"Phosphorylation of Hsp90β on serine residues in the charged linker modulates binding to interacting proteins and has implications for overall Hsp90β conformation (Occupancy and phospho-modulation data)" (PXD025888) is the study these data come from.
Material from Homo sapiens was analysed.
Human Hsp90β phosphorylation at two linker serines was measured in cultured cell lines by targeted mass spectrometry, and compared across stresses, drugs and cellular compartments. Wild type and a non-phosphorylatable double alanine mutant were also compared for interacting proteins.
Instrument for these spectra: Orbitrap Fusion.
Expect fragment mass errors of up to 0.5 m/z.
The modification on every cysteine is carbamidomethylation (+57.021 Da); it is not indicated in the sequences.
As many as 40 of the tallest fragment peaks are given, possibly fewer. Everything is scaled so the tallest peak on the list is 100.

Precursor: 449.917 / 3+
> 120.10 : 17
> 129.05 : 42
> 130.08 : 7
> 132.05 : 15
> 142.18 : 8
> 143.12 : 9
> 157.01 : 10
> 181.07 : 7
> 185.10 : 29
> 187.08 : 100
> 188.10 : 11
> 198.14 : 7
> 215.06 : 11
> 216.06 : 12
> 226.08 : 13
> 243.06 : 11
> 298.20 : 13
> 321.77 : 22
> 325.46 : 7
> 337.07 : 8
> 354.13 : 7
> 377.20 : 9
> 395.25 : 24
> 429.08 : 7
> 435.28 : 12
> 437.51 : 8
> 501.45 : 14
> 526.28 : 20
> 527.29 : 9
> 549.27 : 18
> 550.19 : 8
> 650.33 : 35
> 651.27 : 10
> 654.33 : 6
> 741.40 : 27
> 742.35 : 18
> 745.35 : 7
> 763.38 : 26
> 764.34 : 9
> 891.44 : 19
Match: TLNQQLTNHIR[Label:13C(6)15N(4)]
Est. probability: 99%
Modifications: a heavy SILAC label on R11
Elemental formula: C50[13C]6H96N16[15N]4O18
Calculated mass: 1346.7294 Da
Intensity explained: 49%
Bonds covered: 8 of 10
Protein match: Dynamin-2 (DNM2, P50570)
Species: Homo sapiens
Fragment ions:
185.10 → y1
187.08 → a2
215.06 → b2
298.20 → y2
325.46 → y5 2+
435.28 → y3
501.45 → y8-H2O 2+
549.27 → y4
550.19 → y4 iso1
650.33 → y5
651.27 → y5 iso1
745.35 → y6-H2O
763.38 → y6
764.34 → y6 iso1
891.44 → y7